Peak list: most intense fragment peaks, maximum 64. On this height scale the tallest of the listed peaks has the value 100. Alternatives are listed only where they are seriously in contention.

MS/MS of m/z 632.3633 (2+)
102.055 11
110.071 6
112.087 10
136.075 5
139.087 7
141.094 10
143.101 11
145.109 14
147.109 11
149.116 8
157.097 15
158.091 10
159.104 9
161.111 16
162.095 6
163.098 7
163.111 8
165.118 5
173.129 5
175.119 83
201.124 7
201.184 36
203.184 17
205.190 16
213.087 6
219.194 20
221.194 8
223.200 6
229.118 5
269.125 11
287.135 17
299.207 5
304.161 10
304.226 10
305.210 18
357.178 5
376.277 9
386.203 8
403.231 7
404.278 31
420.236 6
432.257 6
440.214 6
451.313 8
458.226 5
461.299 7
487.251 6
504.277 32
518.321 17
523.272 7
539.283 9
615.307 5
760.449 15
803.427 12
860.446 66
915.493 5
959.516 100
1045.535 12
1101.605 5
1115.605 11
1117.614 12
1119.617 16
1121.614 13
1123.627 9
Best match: [iTRAQ8plex]-VGGLETVER
Probability: 0.99
Also possible: nothing close
Modified residues: an iTRAQ 8-plex tag on the N-terminus
Monoisotopic mass: 1262.7137 Da
Share of listed intensity explained: 41%
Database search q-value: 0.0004
Protein: ATP synthase subunit O, mitochondrial (PTTT1_LOCUS46706, A0A8J9SHL9)
Position in protein: 63-71
Organism: Phaeodactylum tricornutum
Stretches of unproven order: L4-E5
Assignments:
y1 175.119
y8 860.446
y4 504.277
b1 404.278
cleaved tag 305.210
y2-NH3 287.135
b3 518.321
b5 760.449
y7 803.427
Imm-E 102.055
y1-NH3 158.091
Imm-R-NH3 112.087
y2 304.161
y3-NH3 386.203
b2 461.299
y3 403.231
y4-NH3 487.251
y5-H2O 615.307
int. GGLE 357.178

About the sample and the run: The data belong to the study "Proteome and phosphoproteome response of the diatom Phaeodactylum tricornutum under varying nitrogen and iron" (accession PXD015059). This sample is of Phaeodactylum tricornutum origin. Sample details: material: cells. Protease: trypsin. What were the spectra measured on? LTQ Orbitrap Velos.